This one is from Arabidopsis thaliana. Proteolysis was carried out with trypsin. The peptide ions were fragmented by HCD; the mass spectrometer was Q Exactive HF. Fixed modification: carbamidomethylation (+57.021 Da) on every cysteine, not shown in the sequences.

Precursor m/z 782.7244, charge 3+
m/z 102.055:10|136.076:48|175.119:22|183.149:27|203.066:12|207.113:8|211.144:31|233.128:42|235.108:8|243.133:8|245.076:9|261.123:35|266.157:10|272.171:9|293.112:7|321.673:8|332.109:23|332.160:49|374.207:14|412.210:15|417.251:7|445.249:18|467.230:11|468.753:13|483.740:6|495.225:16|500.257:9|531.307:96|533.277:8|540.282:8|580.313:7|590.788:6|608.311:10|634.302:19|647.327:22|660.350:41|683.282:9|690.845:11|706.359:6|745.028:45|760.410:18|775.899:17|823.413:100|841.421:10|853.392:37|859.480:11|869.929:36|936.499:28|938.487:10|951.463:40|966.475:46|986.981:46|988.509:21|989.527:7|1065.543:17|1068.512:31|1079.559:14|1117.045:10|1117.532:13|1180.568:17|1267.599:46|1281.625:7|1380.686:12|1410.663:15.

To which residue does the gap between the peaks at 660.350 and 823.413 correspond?
The spacing comes out at 163.063. That corresponds to tyrosine (Y), residue mass 163.063.

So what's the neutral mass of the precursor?
The calculation (m/z − 1.00728) × 3 returns 2345.151 Da.

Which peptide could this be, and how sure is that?
IPYAYGMGLISDEIYEPMKR
Assignment confidence: high, 99%
Next best: n/a

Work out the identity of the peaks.
175.119 y1, 531.307 y4, 266.157 y4++, 660.350 y5, 823.413 y6, 412.210 y6++, 936.499 y7, 468.753 y7++, 1065.543 y8, 533.277 y8++, 1180.568 y9, 590.788 y9++, 1267.599 y10, 634.302 y10++, 1380.686 y11, 690.845 y11++, 775.899 y13++, 841.421 y14++, 869.929 y15++, 951.463 y16++, 986.981 y17++, 1068.512 y18++, 1117.045 y19++, 745.028 y19+++, 211.144 b2, 374.207 b3, 445.249 b4, 608.311 b5, 853.392 b8, 966.475 b9, 1079.559 b10, 1281.625 b12, 1410.663 b13, 321.673 y5-H2O++, 183.149 a2, 417.251 a4, 580.313 a5, 938.487 a9, 203.066 int SD, 207.113 int YA-CO, 233.128 int PY-CO, 235.108 int YA, 243.133 int EI, 245.076 int DE, 261.123 int PY, 293.112 int YE, 332.109 int SDE, 332.160 int PYA, 495.225 int PYAY, 683.282 int PYAYGM, 102.055 imm(E), 136.076 imm(Y)